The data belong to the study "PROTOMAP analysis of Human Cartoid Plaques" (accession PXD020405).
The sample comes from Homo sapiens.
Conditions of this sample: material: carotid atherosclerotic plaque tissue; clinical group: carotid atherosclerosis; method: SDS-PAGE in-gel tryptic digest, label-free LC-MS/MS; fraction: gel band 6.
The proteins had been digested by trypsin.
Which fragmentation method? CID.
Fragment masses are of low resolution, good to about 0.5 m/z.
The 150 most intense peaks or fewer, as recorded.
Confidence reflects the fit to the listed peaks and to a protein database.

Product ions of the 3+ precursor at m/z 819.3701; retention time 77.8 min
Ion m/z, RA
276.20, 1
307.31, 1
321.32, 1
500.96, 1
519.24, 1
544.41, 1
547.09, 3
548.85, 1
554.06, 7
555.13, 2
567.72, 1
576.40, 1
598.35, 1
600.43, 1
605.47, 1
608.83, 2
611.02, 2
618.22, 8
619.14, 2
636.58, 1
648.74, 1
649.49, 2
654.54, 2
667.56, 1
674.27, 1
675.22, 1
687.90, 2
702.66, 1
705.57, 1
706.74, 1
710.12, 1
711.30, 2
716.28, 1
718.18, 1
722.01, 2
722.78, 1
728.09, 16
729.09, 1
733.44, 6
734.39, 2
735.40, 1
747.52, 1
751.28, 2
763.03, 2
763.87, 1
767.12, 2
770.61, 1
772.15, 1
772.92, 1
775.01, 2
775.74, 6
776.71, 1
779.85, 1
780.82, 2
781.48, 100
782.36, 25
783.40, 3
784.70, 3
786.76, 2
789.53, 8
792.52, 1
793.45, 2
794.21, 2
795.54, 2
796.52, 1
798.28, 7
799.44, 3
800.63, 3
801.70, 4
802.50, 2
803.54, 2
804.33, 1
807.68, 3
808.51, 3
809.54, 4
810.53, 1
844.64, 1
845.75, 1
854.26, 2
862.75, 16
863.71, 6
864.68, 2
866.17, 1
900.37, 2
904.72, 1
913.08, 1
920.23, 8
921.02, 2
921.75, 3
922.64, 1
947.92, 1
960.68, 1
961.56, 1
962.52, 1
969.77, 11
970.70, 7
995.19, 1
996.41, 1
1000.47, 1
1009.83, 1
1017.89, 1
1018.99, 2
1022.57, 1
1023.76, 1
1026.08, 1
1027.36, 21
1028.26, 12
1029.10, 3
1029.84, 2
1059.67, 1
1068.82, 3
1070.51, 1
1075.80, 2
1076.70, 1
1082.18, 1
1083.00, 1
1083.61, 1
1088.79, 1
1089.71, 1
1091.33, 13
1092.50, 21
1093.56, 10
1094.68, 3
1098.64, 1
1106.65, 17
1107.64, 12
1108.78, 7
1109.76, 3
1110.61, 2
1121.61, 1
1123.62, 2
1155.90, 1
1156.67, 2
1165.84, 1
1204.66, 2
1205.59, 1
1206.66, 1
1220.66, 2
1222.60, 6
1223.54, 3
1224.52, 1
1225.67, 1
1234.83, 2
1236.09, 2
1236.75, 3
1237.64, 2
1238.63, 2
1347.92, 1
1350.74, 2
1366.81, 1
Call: DC[Carbamidomethyl]KDVDEC[Carbamidomethyl]SLKPSIC[Carbamidomethyl]GTAVC[Propionamide]K
Confidence: fairly high
Alternatives: none found
Mods: carbamidomethylation on C2, carbamidomethylation on C8, carbamidomethylation on C15 and propionamide on C20 | Monoisotopic mass: 2455.0852 Da | Bonds covered: 11 of 20 | Species: Homo sapiens | Order not shown by the fragments: E7-L10, P12-I14, G16-V19, C20-K21
Annotated peaks:
y20 3+	781.48
y18 2+	1027.36
b9-NH3	1092.50
y10	1106.65
y15 2+	862.75
y19 3+	728.09
y19 2+	1091.33
y10 isotope	1107.64
y17 2+	969.77
b9-NH3 isotope	1093.56
y11 2+	618.22
y16 2+	920.23
y10 2+	554.06
b6	733.44
b10	1222.60
y7	809.54
b10 isotope	1223.54
b19 2+	1068.82
y6	649.49
b11	1350.74
y11	1234.83
b6 isotope	734.39
y7 isotope	810.53